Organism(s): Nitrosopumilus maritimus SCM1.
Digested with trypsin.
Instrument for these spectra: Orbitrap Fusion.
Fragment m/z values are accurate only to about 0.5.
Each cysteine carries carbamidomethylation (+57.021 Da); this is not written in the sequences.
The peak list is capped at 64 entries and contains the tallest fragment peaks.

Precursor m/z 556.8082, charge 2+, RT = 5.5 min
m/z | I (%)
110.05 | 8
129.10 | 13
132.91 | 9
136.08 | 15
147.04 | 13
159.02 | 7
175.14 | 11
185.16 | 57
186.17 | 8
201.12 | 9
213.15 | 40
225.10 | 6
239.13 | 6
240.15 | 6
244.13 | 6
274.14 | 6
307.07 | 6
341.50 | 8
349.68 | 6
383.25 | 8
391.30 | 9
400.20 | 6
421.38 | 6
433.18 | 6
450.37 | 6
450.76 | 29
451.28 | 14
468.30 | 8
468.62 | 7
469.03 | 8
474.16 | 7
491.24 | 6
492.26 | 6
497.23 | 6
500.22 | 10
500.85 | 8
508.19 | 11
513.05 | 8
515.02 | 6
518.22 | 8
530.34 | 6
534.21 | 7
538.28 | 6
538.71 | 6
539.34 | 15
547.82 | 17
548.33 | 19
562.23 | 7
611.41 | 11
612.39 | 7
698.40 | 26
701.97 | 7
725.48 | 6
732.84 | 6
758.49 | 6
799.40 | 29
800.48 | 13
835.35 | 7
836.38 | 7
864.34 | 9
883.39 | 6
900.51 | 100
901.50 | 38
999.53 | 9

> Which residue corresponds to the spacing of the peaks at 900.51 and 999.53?
Observed difference: 99.02. Matching residue: valine (V). Residue mass: 99.07.

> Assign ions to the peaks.
y8 (900.51), a2 (185.16), b2 (213.15), y8 isotope (901.50), y7 (799.40), y8^2+ (450.76), y6 (698.40), p-H2O^2+ (547.82), y7 isotope (800.48), y1 (175.14), y5 (611.41), y9^2+ (500.22), y9 (999.53), y7-H2O^2+ (391.30), imm(H) (110.05), y3 (383.25), y8-NH3 (883.39), y6^2+ (349.68), y7^2+ (400.20)

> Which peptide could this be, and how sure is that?
IVTTSVEHAR
P(correct): 99%
Next best: none